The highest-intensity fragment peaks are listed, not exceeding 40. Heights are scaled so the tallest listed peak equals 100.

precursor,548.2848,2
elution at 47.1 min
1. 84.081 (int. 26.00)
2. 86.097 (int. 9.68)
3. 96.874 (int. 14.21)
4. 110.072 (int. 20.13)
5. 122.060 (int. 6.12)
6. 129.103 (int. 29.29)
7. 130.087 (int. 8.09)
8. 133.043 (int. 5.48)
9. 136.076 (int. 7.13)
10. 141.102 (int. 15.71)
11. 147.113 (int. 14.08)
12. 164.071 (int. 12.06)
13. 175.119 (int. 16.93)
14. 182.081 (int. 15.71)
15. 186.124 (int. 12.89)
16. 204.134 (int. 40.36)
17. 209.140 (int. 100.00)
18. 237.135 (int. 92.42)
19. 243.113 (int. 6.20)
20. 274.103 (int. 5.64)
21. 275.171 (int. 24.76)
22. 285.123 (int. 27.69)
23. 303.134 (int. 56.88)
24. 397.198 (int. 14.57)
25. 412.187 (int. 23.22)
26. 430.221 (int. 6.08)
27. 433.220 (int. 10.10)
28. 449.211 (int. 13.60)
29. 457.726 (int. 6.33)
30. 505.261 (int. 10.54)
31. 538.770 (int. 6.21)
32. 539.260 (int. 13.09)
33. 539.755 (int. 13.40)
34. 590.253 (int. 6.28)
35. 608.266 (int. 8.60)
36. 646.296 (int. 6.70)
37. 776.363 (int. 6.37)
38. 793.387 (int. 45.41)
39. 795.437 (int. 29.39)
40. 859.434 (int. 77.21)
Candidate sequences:
* HVPGTVM[+15.9949]NPK (prob. 0.60)
* other (prob. 0.40)
Identified fragments:
K-NH3 immonium	84.081
H immonium	110.072
y1-H2O	129.103
y1-NH3	130.087
y1	147.113
a2	209.140
b2	237.135
y8^2	430.221
y8-CH4SO	795.437
y8	859.434

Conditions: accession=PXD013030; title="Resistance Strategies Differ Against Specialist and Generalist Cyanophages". Experimental condition: organism: Synechococcus; treatment: cyanophage infection. Protease used: trypsin. The spectra come from Q Exactive, and fragmentation was by HCD.